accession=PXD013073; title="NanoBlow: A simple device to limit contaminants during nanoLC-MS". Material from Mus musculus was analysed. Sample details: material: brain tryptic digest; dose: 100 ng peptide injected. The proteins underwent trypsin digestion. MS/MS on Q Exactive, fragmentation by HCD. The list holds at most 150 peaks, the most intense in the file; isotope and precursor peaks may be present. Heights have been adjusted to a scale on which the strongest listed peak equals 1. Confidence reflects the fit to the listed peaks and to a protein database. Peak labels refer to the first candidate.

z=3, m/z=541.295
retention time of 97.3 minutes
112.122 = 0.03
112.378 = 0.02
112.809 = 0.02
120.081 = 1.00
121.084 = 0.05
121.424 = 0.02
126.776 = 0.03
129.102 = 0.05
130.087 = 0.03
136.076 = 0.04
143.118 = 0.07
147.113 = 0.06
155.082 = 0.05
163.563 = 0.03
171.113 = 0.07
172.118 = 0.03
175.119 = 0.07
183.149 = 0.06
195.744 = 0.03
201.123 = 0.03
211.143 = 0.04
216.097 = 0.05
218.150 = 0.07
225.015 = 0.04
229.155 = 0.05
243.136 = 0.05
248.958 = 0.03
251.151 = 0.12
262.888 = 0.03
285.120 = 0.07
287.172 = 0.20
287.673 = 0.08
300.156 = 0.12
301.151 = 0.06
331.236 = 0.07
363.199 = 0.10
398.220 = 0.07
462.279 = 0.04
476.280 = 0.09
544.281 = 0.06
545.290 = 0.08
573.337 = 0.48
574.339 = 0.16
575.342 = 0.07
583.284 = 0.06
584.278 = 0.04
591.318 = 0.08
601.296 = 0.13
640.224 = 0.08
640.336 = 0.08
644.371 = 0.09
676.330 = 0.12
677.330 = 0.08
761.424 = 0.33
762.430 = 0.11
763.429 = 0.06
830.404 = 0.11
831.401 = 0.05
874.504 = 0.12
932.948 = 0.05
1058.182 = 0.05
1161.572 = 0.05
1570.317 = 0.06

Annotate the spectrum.
mz,ion
120.081,immonium F
121.084,immonium F 13C
129.102,y1-H2O
130.087,y1-NH3
143.118,internal-LG-CO
147.113,y1
171.113,internal-LG
201.123,y2-NH3
216.097,b2
218.150,y2
243.136,internal-LE
285.120,b3-H2O
300.156,internal-GLE
301.151,internal-NSV
331.236,y3
462.279,y4
583.284,b6-H2O
584.278,b6-NH3
591.318,y5
601.296,b6
761.424,y7
762.430,y7 13C
763.429,y7 13C2
874.504,y8

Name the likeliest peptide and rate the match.
TNSVQAFLGLEMLAK
How sure: very strong, 99%
Other possibilities: none